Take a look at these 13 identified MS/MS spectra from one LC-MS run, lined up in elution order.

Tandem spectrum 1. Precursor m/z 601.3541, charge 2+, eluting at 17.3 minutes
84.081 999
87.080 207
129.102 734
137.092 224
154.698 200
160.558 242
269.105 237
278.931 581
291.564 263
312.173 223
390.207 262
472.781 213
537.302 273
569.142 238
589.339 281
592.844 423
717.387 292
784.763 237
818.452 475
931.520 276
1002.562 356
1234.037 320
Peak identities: 390.207 is y3+ +SQR, 589.339 is y5+ +AK, 717.387 is y6+ +Q, 818.452 is y7+ +T, 931.520 is y8+ +L, 1002.562 is y9+ +A, 537.302 is y10++ +A, 592.844 is precursor-NH3++, 84.081 is immonium K-NH3
Candidate: KAALTQAKSQR (0.99)
PTMs: none
Error: -0.2 ppm
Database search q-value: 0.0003
Precursor neutral mass: 1200.694 Da
Order not fixed by the main ion series: A7-K8, S9-R11

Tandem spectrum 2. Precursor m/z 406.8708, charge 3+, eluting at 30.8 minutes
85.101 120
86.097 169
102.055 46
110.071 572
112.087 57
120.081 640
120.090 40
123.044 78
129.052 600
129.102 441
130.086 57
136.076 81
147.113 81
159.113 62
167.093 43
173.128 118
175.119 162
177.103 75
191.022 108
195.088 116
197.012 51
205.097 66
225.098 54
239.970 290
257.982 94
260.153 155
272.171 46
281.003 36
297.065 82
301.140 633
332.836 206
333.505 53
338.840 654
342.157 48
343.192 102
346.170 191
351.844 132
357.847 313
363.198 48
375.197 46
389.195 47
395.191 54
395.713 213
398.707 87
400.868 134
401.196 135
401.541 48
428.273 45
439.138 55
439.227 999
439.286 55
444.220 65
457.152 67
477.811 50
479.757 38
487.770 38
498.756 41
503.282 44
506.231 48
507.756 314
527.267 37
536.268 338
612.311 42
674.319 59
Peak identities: 175.119 is y1+ +R, 363.198 is y3+ +TS, 260.153 is y4++ +R, 395.713 is y7++ +VGD, 439.227 is y8++ +S, 507.756 is y9++ +H, 338.840 is y9+++, 536.268 is y10++ +G, 357.847 is y10+++, 205.097 is b2+ +FG, 342.157 is b3+ +H, 346.170 is y3-NH3+, 674.319 is y6-NH3+, 498.756 is y9-H2O++, 527.267 is y10-H2O++, 177.103 is a2+, 400.868 is precursor-H2O+++, 401.196 is precursor-NH3+++, 167.093 is internal GH-CO, 195.088 is internal GH, 225.098 is internal HS, 110.071 is immonium H, 112.087 is immonium R-NH3, 120.081 is immonium F
Candidate: FGHSVGDRTSR (0.99)
PTMs: none
Error: +0.4 ppm
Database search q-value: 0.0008
Precursor neutral mass: 1217.591 Da
Order not fixed by the main ion series: V5-D7, T9-S10

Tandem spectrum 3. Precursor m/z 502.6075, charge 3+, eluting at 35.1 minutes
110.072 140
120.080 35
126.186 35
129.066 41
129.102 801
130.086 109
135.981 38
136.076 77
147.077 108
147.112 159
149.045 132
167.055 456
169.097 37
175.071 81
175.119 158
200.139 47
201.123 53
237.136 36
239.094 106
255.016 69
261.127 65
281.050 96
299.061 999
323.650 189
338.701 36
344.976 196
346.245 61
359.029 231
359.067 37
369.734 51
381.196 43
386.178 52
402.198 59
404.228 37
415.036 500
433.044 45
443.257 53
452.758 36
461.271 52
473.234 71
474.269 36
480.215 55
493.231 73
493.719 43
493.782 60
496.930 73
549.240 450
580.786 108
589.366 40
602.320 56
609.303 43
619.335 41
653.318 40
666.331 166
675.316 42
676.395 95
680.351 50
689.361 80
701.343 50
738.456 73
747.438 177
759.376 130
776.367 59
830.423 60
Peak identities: 147.112 is y1+ +K, 346.245 is y3+ +AK, 461.271 is y4+ +D, 589.366 is y5+ +K, 676.395 is y6+ +S, 338.701 is y6++, 747.438 is y7+ +A, 386.178 is b3+ +NRD, 549.240 is b4+ +Y, 323.650 is b5++ +P, 759.376 is b6+ +L, 830.423 is b7+ +A, 580.786 is b10++ +SKD, 680.351 is b12++ +AK, 129.102 is y1-H2O+, 130.086 is y1-NH3+, 443.257 is y4-H2O+, 496.930 is precursor-NH3+++, 402.198 is internal ASKD, 136.076 is immonium Y
Candidate: NRDYPLASKDAKK (0.99)
PTMs: none
Error: +0.6 ppm
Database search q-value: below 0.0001
Precursor neutral mass: 1504.801 Da
Order not fixed by the main ion series: N1-D3, A11-K12

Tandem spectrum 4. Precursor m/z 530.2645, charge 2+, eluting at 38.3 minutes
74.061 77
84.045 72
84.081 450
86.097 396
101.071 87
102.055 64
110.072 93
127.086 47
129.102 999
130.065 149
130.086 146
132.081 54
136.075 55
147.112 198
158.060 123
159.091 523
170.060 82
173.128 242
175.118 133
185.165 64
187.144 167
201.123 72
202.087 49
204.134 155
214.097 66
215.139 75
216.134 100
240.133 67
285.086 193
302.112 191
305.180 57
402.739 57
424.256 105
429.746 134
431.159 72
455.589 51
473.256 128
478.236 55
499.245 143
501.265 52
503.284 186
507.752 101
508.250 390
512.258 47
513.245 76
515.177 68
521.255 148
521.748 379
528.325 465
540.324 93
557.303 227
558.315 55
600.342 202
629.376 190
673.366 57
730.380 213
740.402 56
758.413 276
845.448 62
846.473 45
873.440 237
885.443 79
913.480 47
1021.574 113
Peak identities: 147.112 is y1+ +K, 528.325 is y5+, 629.376 is y6+ +T, 758.413 is y7+ +E, 873.440 is y8+ +D, 302.112 is b2+ +WD, 431.159 is b3+ +E, 129.102 is y1-H2O+, 130.086 is y1-NH3+, 201.123 is y2-NH3+, 740.402 is y7-H2O+, 521.255 is precursor-H2O++, 521.748 is precursor-NH3++, 74.061 is immonium T, 84.045 is immonium E-H2O, 84.081 is immonium K-NH3, 102.055 is immonium E, 159.091 is immonium W
Candidate: WDETPGRAK (0.99)
PTMs: none
Error: -0.1 ppm
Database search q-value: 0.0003
Precursor neutral mass: 1058.514 Da
Order not fixed by the main ion series: P5-A8

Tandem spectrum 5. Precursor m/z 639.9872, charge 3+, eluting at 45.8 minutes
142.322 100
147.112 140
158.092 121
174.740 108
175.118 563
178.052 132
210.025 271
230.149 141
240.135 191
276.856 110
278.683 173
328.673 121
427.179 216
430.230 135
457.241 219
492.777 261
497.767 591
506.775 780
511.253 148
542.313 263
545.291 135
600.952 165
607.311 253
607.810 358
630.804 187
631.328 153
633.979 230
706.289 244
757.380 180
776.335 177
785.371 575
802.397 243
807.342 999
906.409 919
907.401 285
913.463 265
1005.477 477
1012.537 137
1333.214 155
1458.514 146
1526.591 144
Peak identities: 175.118 is y1+ +R, 706.289 is y5+, 807.342 is y6+ +T, 906.409 is y7+ +V, 1005.477 is y8+ +V, 328.673 is b5++, 785.371 is b6+ +E, 913.463 is b7+ +K, 457.241 is b7++, 1012.537 is b8+ +V, 506.775 is b8++, 158.092 is y1-NH3+, 511.253 is b4-NH3+, 497.767 is b8-H2O++, 757.380 is a6+, 633.979 is precursor-H2O+++
Candidate: LREEQEKVVTNC(+57.02)QER (0.99)
PTMs: carbamidomethylation on C12
Error: +1.2 ppm
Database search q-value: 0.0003
Precursor neutral mass: 1916.940 Da
Order not fixed by the main ion series: L1-Q5, N11-E14

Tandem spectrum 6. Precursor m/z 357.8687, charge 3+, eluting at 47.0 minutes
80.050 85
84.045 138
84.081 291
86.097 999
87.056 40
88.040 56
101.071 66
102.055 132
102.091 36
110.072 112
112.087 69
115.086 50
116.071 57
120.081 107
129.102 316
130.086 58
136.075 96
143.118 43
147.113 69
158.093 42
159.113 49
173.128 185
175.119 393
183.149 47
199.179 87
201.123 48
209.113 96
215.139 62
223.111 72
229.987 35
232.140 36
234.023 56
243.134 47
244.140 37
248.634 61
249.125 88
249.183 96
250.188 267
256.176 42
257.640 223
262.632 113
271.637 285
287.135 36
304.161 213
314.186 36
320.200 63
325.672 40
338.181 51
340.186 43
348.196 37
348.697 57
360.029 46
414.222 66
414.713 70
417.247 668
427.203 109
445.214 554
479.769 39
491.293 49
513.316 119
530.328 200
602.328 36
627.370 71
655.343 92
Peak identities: 175.119 is y1+ +R, 304.161 is y2+ +E, 417.247 is y3+ +L, 530.328 is y4+ +L, 244.140 is b2+ +SR, 445.214 is b4+ +NS, 223.111 is b4++, 271.637 is b5++ +P, 158.093 is y1-NH3+, 287.135 is y2-NH3+, 427.203 is b4-H2O+, 262.632 is b5-H2O++, 215.139 is internal LE-CO, 243.134 is internal LE, 84.045 is immonium E-H2O, 86.097 is immonium L/I, 87.056 is immonium N, 102.055 is immonium E, 112.087 is immonium R-NH3
Candidate: SRNSPLLER (0.99)
PTMs: none
Error: +0.9 ppm
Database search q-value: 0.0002
Precursor neutral mass: 1070.584 Da
Order not fixed by the main ion series: S1-R2, N3-S4

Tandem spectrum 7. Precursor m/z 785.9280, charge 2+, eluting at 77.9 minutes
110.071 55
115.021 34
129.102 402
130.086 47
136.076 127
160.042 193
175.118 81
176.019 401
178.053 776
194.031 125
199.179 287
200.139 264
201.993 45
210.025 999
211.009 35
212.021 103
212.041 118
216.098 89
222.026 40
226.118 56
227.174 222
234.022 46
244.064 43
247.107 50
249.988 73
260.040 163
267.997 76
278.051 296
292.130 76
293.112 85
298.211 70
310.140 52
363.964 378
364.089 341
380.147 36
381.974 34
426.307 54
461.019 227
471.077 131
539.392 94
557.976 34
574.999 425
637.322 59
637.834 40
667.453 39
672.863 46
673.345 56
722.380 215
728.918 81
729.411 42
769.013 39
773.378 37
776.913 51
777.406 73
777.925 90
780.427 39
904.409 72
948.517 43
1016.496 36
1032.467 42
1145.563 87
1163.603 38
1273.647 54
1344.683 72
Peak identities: 310.140 is y2+ +QY, 904.409 is y7+, 1032.467 is y8+ +Q, 1145.563 is y9+ +L, 1273.647 is y10+ +K, 637.322 is y10++, 1344.683 is y11+ +A, 227.174 is b2+ +II, 298.211 is b3+ +A, 426.307 is b4+ +K, 539.392 is b5+ +L, 667.453 is b6+ +Q, 292.130 is y2-H2O+, 293.112 is y2-NH3+, 380.147 is y3-NH3+, 199.179 is a2+, 776.913 is precursor-H2O++, 777.406 is precursor-NH3++, 136.076 is immonium Y
Candidate: IIAKLQSKEYSQY (0.99)
PTMs: none
Error: +0.8 ppm
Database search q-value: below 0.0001
Precursor neutral mass: 1569.841 Da
Order not fixed by the main ion series: S7-S11, Q12-Y13

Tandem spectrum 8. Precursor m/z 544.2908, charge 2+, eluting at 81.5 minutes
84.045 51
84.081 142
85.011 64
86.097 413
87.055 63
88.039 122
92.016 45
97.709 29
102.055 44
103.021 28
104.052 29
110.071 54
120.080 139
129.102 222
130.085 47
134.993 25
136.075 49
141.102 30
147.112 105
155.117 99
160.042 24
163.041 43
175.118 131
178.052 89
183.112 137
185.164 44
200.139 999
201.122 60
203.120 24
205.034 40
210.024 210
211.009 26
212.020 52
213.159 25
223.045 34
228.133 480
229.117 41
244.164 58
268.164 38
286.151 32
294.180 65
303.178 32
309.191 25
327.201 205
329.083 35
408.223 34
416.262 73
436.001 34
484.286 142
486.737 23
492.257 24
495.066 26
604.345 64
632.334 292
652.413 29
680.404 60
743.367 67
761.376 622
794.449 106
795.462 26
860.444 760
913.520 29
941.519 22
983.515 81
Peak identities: 175.118 is y1+ +R, 303.178 is y2+ +Q, 416.262 is y3+ +L, 632.334 is y5+ +SE, 761.376 is y6+ +E, 860.444 is y7+ +V, 228.133 is b2+ +NL, 327.201 is b3+ +V, 286.151 is y2-NH3+, 743.367 is y6-H2O+, 309.191 is b3-H2O+, 87.055 is a1+, 200.139 is a2+, 185.164 is internal LV-CO, 201.122 is internal VE-CO, 213.159 is internal LV, 229.117 is internal VE, 84.045 is immonium E-H2O, 86.097 is immonium L/I, 102.055 is immonium E
Candidate: NLVESELQR (0.99)
PTMs: none
Error: +0.1 ppm
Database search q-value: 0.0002
Precursor neutral mass: 1086.567 Da
Order not fixed by the main ion series: N1-L2, S5-E6

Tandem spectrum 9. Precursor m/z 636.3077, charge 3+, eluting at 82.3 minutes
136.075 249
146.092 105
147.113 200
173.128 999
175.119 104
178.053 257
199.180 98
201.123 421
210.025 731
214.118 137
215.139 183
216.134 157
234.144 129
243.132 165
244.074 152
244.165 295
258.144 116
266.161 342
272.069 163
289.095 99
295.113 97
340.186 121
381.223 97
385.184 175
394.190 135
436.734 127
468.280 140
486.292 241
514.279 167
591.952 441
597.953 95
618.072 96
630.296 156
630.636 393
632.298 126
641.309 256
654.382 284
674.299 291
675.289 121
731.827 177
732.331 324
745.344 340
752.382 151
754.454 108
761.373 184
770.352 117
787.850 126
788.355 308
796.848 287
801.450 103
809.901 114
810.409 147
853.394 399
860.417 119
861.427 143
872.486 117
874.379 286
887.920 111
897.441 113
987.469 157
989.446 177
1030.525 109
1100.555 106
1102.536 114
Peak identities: 244.165 is y2+ +KP, 381.223 is y3+ +H, 989.446 is y8+, 1102.536 is y9+ +L, 289.095 is b2+ +QC(+57.02), 272.069 is b2-NH3+, 788.355 is b7-NH3+, 394.190 is b7-H2O++, 887.920 is b15-NH3++, 630.636 is precursor-NH3+++, 514.279 is internal TFHK
Candidate: QC(+57.02)STSKLLEAC(+57.02)TFHKP (0.90)
PTMs: carbamidomethylation on C2 and carbamidomethylation on C11
Error: -3.4 ppm
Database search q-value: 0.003
Precursor neutral mass: 1905.901 Da
Order not fixed by the main ion series: Q1-C2, S3-L7, E9-F13, K15-P16

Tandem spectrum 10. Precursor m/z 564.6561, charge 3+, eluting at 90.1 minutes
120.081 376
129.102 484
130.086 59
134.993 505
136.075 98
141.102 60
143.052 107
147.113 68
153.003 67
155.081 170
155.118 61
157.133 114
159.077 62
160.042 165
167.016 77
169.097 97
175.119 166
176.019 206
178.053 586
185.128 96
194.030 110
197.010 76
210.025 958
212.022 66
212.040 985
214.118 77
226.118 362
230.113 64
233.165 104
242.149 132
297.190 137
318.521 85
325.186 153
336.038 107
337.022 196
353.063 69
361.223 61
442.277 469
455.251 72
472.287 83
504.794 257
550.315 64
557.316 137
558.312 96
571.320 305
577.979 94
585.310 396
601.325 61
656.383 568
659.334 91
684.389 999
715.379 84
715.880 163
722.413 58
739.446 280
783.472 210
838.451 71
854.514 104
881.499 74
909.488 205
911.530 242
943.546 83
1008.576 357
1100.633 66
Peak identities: 175.119 is y1+ +R, 442.277 is y4+ +PVA, 571.320 is y5+ +E, 783.472 is y7+ +VL, 854.514 is y8+ +A, 911.530 is y9+ +G, 504.794 is y10++ +P, 585.310 is b7+, 838.451 is b10+ +VPG, 909.488 is b11+ +A, 455.251 is b11++, 557.316 is a7+, 881.499 is a11+, 214.118 is internal GVG, 226.118 is internal PGA, 325.186 is internal GAVP
Candidate: SRGVGGAVPGAVLEPVAR (0.99)
PTMs: none
Error: -0.8 ppm
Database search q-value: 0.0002
Precursor neutral mass: 1690.946 Da
Order not fixed by the main ion series: S1-A7, V12-L13, P15-A17

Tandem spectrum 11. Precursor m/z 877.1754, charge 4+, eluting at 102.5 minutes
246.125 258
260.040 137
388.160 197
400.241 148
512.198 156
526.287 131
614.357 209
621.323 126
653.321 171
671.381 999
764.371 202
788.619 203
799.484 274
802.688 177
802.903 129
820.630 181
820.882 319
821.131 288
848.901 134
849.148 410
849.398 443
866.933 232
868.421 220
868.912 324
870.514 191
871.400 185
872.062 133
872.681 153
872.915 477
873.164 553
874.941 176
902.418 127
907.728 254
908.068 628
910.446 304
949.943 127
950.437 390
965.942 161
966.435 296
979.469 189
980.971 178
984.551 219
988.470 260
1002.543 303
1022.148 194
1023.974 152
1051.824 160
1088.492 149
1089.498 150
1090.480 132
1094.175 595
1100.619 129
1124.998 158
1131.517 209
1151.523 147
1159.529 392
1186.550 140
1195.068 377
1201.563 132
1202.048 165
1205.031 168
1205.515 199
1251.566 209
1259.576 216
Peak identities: 614.357 is y5+, 671.381 is y6+ +G, 799.484 is y7+ +K, 400.241 is y7++, 870.514 is y8+ +A, 984.551 is y9+ +N, 866.933 is y16++, 910.446 is y17++ +S, 802.688 is y21+++, 907.728 is y24+++ +SLD, 950.437 is y25+++ +K, 820.630 is y29++++, 1131.517 is y30+++ +L, 848.901 is y30++++, 1100.619 is b10+, 1089.498 is b19++, 1124.998 is b20++ +A, 1205.031 is b21++ +C(+57.02), 526.287 is b5-H2O+, 872.681 is precursor-H2O++++, 872.915 is precursor-NH3++++, 820.882 is y29++++ 13C, 821.131 is y29++++ 13C2, 849.148 is y30++++ 13C, 849.398 is y30++++ 13C2, 873.164 is precursor-NH3++++ 13C, 908.068 is y24+++ 13C
Candidate: ILESTLKSLDEC(+57.02)C(+57.02)HSESSTAC(+57.02)LNAKGPQLTR (0.90)
PTMs: carbamidomethylation on C12, carbamidomethylation on C13 and carbamidomethylation on C21
Error: +2.2 ppm
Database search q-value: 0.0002
Precursor neutral mass: 3504.672 Da
Order not fixed by the main ion series: E3-L6, S8-D10, E11-H14, E16-T19, P27-R31

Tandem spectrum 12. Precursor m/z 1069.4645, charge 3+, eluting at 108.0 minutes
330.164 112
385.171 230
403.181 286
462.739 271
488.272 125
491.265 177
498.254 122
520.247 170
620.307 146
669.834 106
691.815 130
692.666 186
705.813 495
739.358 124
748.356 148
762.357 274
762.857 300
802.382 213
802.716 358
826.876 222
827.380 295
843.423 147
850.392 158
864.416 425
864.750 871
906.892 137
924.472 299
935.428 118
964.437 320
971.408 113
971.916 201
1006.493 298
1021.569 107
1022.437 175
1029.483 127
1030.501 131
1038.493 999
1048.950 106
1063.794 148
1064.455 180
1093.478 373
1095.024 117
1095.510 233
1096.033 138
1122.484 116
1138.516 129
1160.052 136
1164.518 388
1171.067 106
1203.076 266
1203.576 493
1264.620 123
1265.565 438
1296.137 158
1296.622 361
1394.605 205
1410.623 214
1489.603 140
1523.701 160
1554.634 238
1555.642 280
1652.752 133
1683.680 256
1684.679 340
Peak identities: 491.265 is y4+, 620.307 is y5+ +E, 850.392 is y7+ +TE, 964.437 is y8+ +N, 1093.478 is y9+ +E, 1164.518 is y10+ +A, 1265.565 is y11+ +T, 1394.605 is y12+ +E, 1554.634 is y13+ +C(+57.02), 1683.680 is y14+ +E, 1138.516 is b9+, 1410.623 is b13+, 705.813 is b13++, 1523.701 is b14+ +I, 762.357 is b14++, 1652.752 is b15+ +E, 826.876 is b15++, 906.892 is b16++ +C(+57.02), 971.408 is b17++ +E, 1048.950 is b19-NH3++, 1063.794 is precursor-NH3+++, 762.857 is b14++ 13C, 827.380 is b15++ 13C, 971.916 is b17++ 13C, 1555.642 is y13+ 13C, 1684.679 is y14+ 13C
Candidate: TKC(+57.02)DRWSGFSGGAIEC(+57.02)ETAENTEEC(+57.02)IAK (0.90)
PTMs: carbamidomethylation on C3, carbamidomethylation on C16 and carbamidomethylation on C25
Error: -1.1 ppm
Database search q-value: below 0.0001
Precursor neutral mass: 3205.372 Da
Order not fixed by the main ion series: T1-F9, S10-A13, T22-E23, C25-K28

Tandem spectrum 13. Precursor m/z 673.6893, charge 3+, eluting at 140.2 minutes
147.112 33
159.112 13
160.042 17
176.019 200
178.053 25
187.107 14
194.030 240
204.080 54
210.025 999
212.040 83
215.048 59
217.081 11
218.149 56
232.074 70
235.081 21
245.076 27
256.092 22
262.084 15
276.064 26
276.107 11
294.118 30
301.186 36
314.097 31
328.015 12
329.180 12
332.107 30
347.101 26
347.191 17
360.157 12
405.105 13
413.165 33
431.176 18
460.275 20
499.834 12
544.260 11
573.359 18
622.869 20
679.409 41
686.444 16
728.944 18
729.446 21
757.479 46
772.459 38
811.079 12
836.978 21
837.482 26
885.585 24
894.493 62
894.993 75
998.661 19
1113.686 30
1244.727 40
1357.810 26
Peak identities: 147.112 is y1+ +K, 218.149 is y2+ +A, 347.191 is y3+ +E, 460.275 is y4+ +L, 573.359 is y5+ +L, 686.444 is y6+ +L, 757.479 is y7+ +A, 998.661 is y9+ +LK, 499.834 is y9++, 1113.686 is y10+ +D, 1244.727 is y11+ +M, 622.869 is y11++, 1357.810 is y12+ +L, 679.409 is y12++, 728.944 is y13++ +V, 772.459 is y14++ +S, 836.978 is y15++ +E, 894.493 is y16++ +D, 232.074 is b2+ +AC(+57.02), 347.101 is b3+ +D, 329.180 is y3-H2O+, 204.080 is a2+, 314.097 is internal DES-H2O, 332.107 is internal DES, 360.157 is internal LMD, 405.105 is internal C(+57.02)DE, 431.176 is internal DESV, 729.446 is y13++ 13C, 837.482 is y15++ 13C, 894.993 is y16++ 13C
Candidate: AC(+57.02)DESVLMDLKALLLEAK (0.99)
PTMs: carbamidomethylation on C2
Error: +1.6 ppm
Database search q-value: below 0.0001
Precursor neutral mass: 2018.046 Da
Order not fixed by the main ion series: A1-C2, L10-K11

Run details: The study's record names Homo sapiens and Mus musculus. Protease used: trypsin. Instrument of acquisition: Q Exactive.